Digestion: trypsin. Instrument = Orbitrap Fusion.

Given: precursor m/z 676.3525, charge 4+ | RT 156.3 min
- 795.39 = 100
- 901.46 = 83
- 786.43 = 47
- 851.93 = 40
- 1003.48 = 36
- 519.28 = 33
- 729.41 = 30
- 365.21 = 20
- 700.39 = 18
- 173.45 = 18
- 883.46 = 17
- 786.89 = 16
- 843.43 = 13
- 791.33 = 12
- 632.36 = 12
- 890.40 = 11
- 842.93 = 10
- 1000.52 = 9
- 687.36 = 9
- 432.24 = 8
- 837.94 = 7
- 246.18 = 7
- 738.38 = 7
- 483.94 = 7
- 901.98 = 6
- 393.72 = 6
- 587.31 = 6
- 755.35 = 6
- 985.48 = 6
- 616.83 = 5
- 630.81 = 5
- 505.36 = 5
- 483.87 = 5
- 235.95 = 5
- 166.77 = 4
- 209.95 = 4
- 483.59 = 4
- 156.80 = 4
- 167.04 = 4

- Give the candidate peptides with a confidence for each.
  EGRDFGEVIKEITDIVDGPISGEVK
Chance of being right: 0.99

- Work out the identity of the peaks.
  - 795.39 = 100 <b14++>
- 901.46 = 83 <y9+>
- 786.43 = 47 <y8+>
- 851.93 = 40 <b15++>
- 1003.48 = 36 <b9+>
- 519.28 = 33 <y5+>
- 729.41 = 30 <y7+>
- 365.21 = 20 <y7++>
- 700.39 = 18 <?>
- 173.45 = 18 <?>
- 883.46 = 17 <y9-H2O+>
- 786.89 = 16 <b14-NH3++>
- 843.43 = 13 <b15-NH3++>
- 791.33 = 12 <b7+>
- 632.36 = 12 <y6+>
- 890.40 = 11 <b8+>
- 842.93 = 10 <b15-H2O++>
- 1000.52 = 9 <y10+>
- 687.36 = 9 <b12++>
- 432.24 = 8 <y4+>
- 837.94 = 7 <?>
- 246.18 = 7 <y2+>
- 738.38 = 7 <?>
- 483.94 = 7 <?>
- 901.98 = 6 <?>
- 393.72 = 6 <y8++>
- 587.31 = 6 <?>
- 755.35 = 6 <?>
- 985.48 = 6 <b9-H2O+>
- 616.83 = 5 <?>
- 630.81 = 5 <b11++>
- 505.36 = 5 <?>
- 483.87 = 5 <?>
- 235.95 = 5 <?>
- 166.77 = 4 <?>
- 209.95 = 4 <?>
- 483.59 = 4 <?>
- 156.80 = 4 <?>
- 167.04 = 4 <?>

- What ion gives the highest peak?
  That's b14++ at m/z 795.39, in other words the first 14 residues (EGRDFGEVIKEITD), charge 2+.

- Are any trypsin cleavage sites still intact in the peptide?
  Count: 2. Location: after R3 and K10.

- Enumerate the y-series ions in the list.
  y2, y4, y5, y6, y7, y8, y9 and y10.